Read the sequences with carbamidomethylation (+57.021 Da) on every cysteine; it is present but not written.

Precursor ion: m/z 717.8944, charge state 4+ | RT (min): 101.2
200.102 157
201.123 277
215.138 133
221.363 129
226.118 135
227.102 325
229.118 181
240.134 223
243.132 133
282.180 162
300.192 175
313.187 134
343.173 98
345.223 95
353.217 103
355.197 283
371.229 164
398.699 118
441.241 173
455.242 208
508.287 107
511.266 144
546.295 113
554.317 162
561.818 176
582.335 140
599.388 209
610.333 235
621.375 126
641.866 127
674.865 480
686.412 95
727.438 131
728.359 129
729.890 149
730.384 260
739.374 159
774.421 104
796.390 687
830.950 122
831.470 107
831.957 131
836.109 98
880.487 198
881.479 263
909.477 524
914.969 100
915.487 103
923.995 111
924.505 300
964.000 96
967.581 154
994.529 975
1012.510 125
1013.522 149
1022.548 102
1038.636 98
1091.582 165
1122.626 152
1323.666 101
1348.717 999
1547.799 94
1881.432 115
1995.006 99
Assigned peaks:
mz,ion
345.223,y3
508.287,y4
621.375,y5
994.529,y8
1122.626,y9
561.818,y9^2
1348.717,y11
674.865,y11^2
1547.799,y13
774.421,y13^2
830.950,y14^2
554.317,y14^3
880.487,y15^2
923.995,y16^2
343.173,b3
511.266,b5
610.333,b6
739.374,b7
796.390,b8
398.699,b8^2
909.477,b9
455.242,b9^2
1022.548,b10
729.890,y12-H2O^2
730.384,y12-NH3^2
915.487,y16-NH3^2
1091.582,b11-H2O
546.295,b11-H2O^2
582.335,a6
881.479,a9
200.102,AQ internal
201.123,LS internal
215.138,EL-CO internal
226.118,QP internal
227.102,EP internal
229.118,VE internal
243.132,EL internal
282.180,LSV-H2O internal
300.192,LSV internal
313.187,LAQ internal
355.197,PEK internal
371.229,GLLS internal
728.359,PEKPFE internal
Peptide: GREPAVEGLLSVLAQPEKPFELYGLR (prob. 99%)
Modified residues: none
Theoretical neutral mass: 2867.5545 Da
Precursor error: -2.1 ppm
Explained intensity: 77%
Cleavages seen: 16 of 25

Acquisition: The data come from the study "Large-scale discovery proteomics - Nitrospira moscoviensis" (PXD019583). Source species: Nitrospira moscoviensis. Conditions of this sample: run type: fraction series; strain: M-1; genome: NZ_CP011801.1; material: cells; medium: NOB mineral salts medium with nitrite; setting: membrane bioreactor, steady state; extract: soluble protein fraction, high pH reversed-phase fractionated; fraction: high pH fraction 7. Protein digestion was performed with trypsin. Which instrument? Q Exactive.